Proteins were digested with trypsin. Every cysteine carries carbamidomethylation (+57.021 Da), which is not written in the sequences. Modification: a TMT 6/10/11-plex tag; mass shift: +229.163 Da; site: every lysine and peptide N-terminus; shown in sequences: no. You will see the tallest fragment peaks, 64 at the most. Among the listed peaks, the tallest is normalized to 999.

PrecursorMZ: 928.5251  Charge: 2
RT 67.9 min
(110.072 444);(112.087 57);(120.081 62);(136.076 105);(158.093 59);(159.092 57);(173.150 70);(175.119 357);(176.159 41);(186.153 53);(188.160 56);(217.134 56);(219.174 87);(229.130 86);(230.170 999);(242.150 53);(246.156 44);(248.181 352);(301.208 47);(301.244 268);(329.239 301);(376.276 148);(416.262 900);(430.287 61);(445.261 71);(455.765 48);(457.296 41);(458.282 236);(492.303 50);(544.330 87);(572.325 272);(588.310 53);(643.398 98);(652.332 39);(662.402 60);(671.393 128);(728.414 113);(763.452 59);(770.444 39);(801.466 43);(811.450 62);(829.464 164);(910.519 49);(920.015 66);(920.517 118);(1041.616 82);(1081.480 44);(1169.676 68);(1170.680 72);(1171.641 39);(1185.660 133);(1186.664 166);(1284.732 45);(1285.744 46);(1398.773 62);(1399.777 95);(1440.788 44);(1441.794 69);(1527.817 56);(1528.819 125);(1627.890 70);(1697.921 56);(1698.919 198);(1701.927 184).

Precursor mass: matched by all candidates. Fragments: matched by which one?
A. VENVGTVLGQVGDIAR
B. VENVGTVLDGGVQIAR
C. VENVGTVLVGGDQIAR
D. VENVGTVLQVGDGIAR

Best fit: D
Per candidate, the matched b and y ions number 13 for A, 14 for B, 13 for C and 17 for D.

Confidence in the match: 99%
Assignments:
y1	175.119
y2	246.156
y4	416.262
y6	588.310
y12	1185.660
y13	1284.732
y14	1398.773
y15	1527.817
b1	329.239
b2	458.282
b3	572.325
b4	671.393
b5	728.414
b6	829.464
b8	1041.616
b9	1169.676
b12	1440.788
y1-NH3	158.093
y2-NH3	229.130
b6-H2O	811.450
b7-H2O	910.519
a1	301.244
a2	430.287
a3	544.330
a4	643.398
a6	801.466
prec-NH3²⁺	920.015
int(LQ)	242.150
immonium R-NH3	112.087
cleaved tag	230.170
prec-NH3²⁺ iso1	920.517
b9 iso1	1170.680
y12 iso1	1186.664
y13 iso1	1285.744
y14 iso1	1399.777
b12 iso1	1441.794